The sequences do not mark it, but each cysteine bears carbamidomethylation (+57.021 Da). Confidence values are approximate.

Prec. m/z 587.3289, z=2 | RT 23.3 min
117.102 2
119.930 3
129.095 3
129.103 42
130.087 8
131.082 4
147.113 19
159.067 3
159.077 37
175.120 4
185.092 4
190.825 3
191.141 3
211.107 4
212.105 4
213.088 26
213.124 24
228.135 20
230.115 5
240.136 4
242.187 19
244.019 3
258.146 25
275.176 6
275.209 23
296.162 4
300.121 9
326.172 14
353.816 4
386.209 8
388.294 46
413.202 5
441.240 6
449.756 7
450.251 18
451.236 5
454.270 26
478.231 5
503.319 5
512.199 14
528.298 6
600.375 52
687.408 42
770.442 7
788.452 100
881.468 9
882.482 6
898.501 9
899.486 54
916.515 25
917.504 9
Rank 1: TGVQTSPDLKK [very high, 99%]
PTMs: none
Formula: C50H88N14O18
Mass error: +2.7 ppm
Explained intensity: 84%
Backbone bonds with an ion: 9 of 10
From protein: Inhibitory synaptic factor 2A (INSYN2A, Q6ZSG2)
Position in protein: 103-113
Species: Homo sapiens
Precursor neutral mass: 1172.643 Da
Stretches of unproven order: T1-G2
Labelled peaks:
147.11: y1
275.21: y2
388.29: y3
503.32: y4
600.38: y5
687.41: y6
788.45: y7
916.52: y8
159.08: b2
258.15: b3
386.21: b4
129.10: y1-H2O
130.09: y1-NH3
770.44: y7-H2O
898.50: y8-H2O
899.49: y8-NH3
449.76: y8-H2O^2+
450.25: y8-NH3^2+
528.30: y10-NH3^2+
240.14: b3-H2O
131.08: a2
185.09: internal-SP
212.11: internal-QT-H2O
213.09: internal-PD
228.14: internal-VQ
230.12: internal-QT
242.19: internal-LK
300.12: internal-SPD
326.17: internal-PDL
454.27: internal-PDLK

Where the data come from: Sample origin: Homo sapiens. The fragmentation method was HCD.